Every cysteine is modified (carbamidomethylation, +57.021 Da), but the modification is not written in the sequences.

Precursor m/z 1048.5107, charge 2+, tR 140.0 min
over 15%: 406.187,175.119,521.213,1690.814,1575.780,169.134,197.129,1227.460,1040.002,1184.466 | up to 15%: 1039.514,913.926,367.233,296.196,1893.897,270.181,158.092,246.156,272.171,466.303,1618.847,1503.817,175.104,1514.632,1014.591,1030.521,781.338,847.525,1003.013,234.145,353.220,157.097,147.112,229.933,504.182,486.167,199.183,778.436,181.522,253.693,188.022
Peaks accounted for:
157.097 → b2
158.092 → y1-NH3
169.134 → internal PV-CO
175.119 → y1
197.129 → internal PV
246.156 → y2
270.181 → b3
296.196 → internal PVV
367.233 → b4
406.187 → y3
466.303 → b5
504.182 → y4-NH3
521.213 → y4
913.926 → y17++
1039.514 → prec-H2O++
1040.002 → prec-NH3++
1227.460 → y11-NH3
1514.632 → y14-NH3
1690.814 → b17
Best hit: VGLPVVSSIPAPYSADDCAR + a sodium ion in place of a proton (+21.982 Da) (site open)
Conf.: low, 40%
Alternative assignments: n/a

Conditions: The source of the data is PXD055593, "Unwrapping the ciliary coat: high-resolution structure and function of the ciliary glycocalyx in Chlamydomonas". The sample derives from Chlamydomonas reinhardtii. The sample: strain: M32; genotype: wild type; material: isolated cilia. The peptides come from proteins digested with trypsin. Acquired on Q Exactive HF with HCD.